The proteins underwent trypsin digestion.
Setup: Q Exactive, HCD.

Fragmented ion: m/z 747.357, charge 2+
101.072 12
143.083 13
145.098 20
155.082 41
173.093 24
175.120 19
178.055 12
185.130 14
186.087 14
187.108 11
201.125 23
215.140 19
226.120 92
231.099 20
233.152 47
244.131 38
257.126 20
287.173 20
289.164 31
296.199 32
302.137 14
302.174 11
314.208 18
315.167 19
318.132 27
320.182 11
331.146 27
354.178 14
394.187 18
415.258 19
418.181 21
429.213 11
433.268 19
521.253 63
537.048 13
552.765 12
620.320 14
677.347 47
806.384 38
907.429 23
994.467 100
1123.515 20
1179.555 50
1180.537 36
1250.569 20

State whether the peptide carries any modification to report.
None.

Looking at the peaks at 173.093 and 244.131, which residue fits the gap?
Measured gap 71.038 versus residue mass 71.037: a match to alanine (A).

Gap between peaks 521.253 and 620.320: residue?
Delta = 99.067; match: valine (V) (residue mass 99.068).

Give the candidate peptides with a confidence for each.
ATAAGQSTEGVTMGGR
Confidence in the match: very strong, 99%

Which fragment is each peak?
y10+ 994.47, b3-H2O+ 226.12, y5+ 521.25, y12+ 1179.56, y7+ 677.35, b2-H2O+ 155.08, y8+ 806.38, b3+ 244.13, y3+ 289.16, int(STE) 318.13, b2+ 173.09, int(VT) 201.13, y9+ 907.43, int(TE) 231.10, a4+ 287.17, y13+ 1250.57, a2+ 145.10, int(AGQ) 257.13, y1+ 175.12, b4+ 315.17, int(GQ) 186.09, y6+ 620.32, b5-H2O+ 354.18, int(AA) 143.08, y11-H2O++ 552.77, imm. Q 101.07

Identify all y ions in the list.
y1, y3, y5, y6, y7, y8, y9, y10, y12 and y13.